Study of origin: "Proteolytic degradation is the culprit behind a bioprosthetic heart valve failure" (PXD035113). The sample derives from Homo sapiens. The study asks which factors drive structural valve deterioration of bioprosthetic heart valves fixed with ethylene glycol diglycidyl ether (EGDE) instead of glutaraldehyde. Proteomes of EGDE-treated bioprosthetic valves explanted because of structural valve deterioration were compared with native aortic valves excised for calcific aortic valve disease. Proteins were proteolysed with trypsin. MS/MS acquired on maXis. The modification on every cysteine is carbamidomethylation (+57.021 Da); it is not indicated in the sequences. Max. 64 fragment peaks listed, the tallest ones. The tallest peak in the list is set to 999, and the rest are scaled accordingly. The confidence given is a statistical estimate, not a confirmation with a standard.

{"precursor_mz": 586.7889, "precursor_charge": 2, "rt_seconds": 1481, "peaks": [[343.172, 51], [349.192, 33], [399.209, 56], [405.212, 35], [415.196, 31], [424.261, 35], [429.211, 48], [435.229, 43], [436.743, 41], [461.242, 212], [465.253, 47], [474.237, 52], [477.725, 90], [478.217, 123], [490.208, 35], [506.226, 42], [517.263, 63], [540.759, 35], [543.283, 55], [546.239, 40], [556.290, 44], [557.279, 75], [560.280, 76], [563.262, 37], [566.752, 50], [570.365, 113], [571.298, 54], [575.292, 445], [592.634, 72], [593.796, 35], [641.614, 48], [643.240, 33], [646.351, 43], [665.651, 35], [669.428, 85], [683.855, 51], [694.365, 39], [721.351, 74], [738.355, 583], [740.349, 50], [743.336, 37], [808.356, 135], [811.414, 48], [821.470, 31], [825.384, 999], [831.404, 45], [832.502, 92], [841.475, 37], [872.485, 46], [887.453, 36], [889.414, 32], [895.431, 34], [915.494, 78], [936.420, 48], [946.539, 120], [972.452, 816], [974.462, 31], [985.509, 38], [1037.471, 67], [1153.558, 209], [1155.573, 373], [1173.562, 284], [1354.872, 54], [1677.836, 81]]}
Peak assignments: 825.384 y7, 972.452 y8, 738.355 y6, 575.292 y5, 461.242 y4, 808.356 y7-NH3, 478.217 y8-NH3^2, 477.725 y8-H2O^2, 557.279 y5-H2O, 543.283 y9^2, 343.172 y3-NH3, 435.229 b4
Sequences that fit:
1. SLFSYNTQGR: 0.99
Mods: none; Chemical formula: C51H77N15O17; Monoisotopic mass: 1171.5622 Da; Error: +0.9 ppm; Matched intensity: 52%; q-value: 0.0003; Observed mass: 1171.563 Da; Peptide ends: one end was not made by the enzyme